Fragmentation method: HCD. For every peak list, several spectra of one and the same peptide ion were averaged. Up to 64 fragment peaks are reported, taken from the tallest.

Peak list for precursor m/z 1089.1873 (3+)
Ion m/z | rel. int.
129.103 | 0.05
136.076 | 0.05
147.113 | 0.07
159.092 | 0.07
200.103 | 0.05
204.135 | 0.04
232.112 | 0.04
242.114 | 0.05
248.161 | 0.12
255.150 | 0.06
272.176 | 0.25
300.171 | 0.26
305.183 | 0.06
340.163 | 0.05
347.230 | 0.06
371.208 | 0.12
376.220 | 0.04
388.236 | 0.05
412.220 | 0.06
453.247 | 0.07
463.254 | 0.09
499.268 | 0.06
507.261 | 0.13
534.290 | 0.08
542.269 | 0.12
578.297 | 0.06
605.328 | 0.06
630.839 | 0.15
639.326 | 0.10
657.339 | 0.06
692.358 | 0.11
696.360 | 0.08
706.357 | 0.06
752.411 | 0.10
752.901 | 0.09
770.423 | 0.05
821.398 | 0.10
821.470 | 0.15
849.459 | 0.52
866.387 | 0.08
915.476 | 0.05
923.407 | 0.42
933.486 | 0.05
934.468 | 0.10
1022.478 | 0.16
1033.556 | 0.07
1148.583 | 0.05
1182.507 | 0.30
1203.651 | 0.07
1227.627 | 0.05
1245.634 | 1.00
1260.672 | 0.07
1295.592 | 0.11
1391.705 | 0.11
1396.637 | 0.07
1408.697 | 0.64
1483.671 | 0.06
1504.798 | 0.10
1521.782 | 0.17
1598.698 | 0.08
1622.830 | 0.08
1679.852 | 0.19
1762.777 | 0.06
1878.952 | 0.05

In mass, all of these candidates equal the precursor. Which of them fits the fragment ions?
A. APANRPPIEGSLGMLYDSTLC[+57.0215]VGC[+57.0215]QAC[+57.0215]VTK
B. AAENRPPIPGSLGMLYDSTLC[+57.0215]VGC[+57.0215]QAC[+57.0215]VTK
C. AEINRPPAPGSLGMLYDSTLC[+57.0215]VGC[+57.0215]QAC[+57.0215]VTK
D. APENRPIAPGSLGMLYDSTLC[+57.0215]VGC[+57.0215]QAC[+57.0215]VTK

B fits best. The b and y ions that match come to 21 for A, 24 for B, 22 for C and 22 for D.

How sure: confident, 99%
Peak annotations: {"129.103": "y1-18", "136.076": "immonium Y", "147.113": "y1", "200.103": "int(QA)", "242.114": "int(PGS)", "248.161": "y2", "347.230": "y3", "412.220": "int(PGSLG)", "507.261": "y4", "542.269": "b5", "578.297": "y5", "630.839": "b13(2+)", "639.326": "b6", "696.360": "b14(2+)", "706.357": "y6", "752.901": "b15(2+)", "821.470": "a8", "849.459": "b8", "866.387": "y7", "923.407": "y8", "1022.478": "y9", "1182.507": "y10", "1203.651": "b12", "1260.672": "b13", "1295.592": "y11", "1391.705": "b14", "1396.637": "y12", "1483.671": "y13", "1504.798": "b15", "1598.698": "y14"}